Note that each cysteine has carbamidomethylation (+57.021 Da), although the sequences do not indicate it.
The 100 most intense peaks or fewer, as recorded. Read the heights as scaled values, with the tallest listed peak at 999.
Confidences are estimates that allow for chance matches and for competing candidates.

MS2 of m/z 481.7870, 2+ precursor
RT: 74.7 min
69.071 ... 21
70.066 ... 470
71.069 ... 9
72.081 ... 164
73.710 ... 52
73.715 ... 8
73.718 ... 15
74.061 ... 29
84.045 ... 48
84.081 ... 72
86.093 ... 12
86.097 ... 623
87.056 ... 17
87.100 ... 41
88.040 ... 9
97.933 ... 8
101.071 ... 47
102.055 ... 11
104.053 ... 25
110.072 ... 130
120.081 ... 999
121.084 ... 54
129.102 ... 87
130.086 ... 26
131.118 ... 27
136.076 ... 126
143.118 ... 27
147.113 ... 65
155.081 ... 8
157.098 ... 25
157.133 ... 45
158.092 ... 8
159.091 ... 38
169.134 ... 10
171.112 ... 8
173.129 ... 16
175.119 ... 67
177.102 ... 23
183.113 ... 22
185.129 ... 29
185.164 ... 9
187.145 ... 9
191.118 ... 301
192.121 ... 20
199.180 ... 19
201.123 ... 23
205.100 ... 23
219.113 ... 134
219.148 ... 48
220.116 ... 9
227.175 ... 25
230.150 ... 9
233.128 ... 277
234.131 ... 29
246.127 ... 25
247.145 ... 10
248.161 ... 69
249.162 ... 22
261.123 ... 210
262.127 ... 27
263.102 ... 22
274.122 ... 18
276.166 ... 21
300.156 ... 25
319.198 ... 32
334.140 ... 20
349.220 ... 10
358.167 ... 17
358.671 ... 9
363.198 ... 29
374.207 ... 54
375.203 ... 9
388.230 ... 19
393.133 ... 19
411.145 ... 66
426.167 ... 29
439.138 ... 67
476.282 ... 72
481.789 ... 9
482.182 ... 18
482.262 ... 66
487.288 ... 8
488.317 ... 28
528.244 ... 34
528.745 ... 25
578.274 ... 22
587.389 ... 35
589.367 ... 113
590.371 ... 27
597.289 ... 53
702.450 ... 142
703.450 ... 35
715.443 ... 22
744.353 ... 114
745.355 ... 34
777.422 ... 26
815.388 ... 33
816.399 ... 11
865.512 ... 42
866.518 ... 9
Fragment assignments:
175.119 y1
276.166 y2
363.198 y3
476.282 y4
589.367 y5
702.450 y6
865.512 y7
261.123 b2
374.207 b3
487.288 b4
158.092 y1-NH3
233.128 a2
481.789 p++
70.066 imm(P)
74.061 imm(T)
86.097 imm(L/I)
136.076 imm(Y)
71.069 imm(P) isotope
87.100 imm(L/I) isotope
234.131 a2 isotope
262.127 b2 isotope
590.371 y5 isotope
703.450 y6 isotope
866.518 y7 isotope
Top candidate: PYILISTR
Reliability: 99%
Not ruled out: none found
Modified residues: none | Elemental formula: C45H75N11O12 | Precursor mass error: -0.2 ppm | Intensity explained: 40% | Bond coverage: 7 of 7 | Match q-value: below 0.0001 | Protein: GTP cyclohydrolase 1 feedback regulatory protein (NEMVEDRAFT_v1g194136, A7SW52) | Protein positions: 2-9 | Observed mass: 961.559 Da | Stretches of unproven order: none
Apparently also in the isolation window: FAFDYATK (2+), giving y1 147.113, b2 219.113, y2 248.161, y3 319.198, y4 482.262, y5 597.289, y6 744.353, y7 815.388

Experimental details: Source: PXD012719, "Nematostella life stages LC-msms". The origin of the sample is Nematostella vectensis. The proteins had been digested by trypsin. Recorded with HCD fragmentation (instrument: Q Exactive).